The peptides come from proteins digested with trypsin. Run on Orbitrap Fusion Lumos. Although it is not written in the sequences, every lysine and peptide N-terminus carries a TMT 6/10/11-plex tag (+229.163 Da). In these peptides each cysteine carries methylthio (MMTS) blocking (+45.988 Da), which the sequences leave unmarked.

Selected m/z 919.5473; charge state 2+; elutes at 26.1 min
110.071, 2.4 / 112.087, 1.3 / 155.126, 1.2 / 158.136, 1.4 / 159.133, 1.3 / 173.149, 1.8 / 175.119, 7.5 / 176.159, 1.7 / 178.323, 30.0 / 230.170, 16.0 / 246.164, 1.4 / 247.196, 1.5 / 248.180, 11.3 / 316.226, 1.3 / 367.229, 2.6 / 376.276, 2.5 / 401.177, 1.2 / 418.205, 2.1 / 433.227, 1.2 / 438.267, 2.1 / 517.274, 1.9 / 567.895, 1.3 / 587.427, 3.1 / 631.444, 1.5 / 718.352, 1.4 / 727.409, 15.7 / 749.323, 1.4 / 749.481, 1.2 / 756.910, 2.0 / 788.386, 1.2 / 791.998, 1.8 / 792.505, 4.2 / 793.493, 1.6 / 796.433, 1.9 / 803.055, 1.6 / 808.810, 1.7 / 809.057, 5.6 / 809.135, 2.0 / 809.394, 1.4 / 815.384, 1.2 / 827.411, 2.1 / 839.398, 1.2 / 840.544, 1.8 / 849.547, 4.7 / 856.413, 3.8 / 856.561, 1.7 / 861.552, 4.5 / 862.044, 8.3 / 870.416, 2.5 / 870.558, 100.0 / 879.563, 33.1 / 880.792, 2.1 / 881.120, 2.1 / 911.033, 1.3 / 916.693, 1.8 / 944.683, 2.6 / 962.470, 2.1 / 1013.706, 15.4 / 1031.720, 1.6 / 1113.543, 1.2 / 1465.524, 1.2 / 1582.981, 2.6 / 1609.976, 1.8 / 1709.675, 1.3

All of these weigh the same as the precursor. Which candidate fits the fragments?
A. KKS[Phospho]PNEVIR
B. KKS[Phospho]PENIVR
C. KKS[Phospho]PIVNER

Best fit: C

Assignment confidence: 99%
Peak labels: 175.119 = y1; 418.205 = y3; 517.274 = y4; 727.409 = y6; 587.427 = b1; 944.683 = b2; 401.177 = y3-17; 796.433 = y7-98; 1013.706 = b3-98; 916.693 = a2; 870.558 = precursor-98^2; 911.033 = precursor-17^2; 112.087 = R-17 immonium; 230.170 = whole tag